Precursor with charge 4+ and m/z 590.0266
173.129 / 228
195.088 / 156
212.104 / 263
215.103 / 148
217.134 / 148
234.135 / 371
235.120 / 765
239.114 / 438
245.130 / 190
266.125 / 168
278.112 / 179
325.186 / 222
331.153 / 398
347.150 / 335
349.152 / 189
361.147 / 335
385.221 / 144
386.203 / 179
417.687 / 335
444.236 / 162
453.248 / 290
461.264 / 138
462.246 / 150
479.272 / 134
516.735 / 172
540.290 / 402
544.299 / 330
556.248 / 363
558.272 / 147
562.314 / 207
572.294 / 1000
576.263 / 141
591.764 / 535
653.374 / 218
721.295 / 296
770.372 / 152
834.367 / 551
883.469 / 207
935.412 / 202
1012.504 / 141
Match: THEESHIYNAYETEIHQQK
Certainty: very strong
Other possibilities: nothing close
Mods: none | Formula: C102H149N29O36 | Calculated monoisotopic mass: 2356.0720 Da | Explained intensity: 39% | Bonds covered: 9 of 18 | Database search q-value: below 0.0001 | Organism: Caenorhabditis elegans | Measured neutral mass: 2356.077 Da
Assigned peaks:
239.11: b2
349.15: internal YNA
361.15: b6^2
385.22: y3-H2O
386.20: y3-NH3
417.69: b7^2
540.29: y4
556.25: b9^2
591.76: b10^2
653.37: y5
721.30: b6
834.37: b7
883.47: y7
1012.50: y8

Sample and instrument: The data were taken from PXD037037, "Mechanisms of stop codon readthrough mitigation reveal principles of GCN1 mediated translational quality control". Species listed for the study: Caenorhabditis elegans and Homo sapiens. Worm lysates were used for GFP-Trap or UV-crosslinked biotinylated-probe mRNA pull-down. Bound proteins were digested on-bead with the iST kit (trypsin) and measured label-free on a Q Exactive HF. The digest was prepared with trypsin. The peptide ions were fragmented by HCD; the mass spectrometer was Q Exactive HF.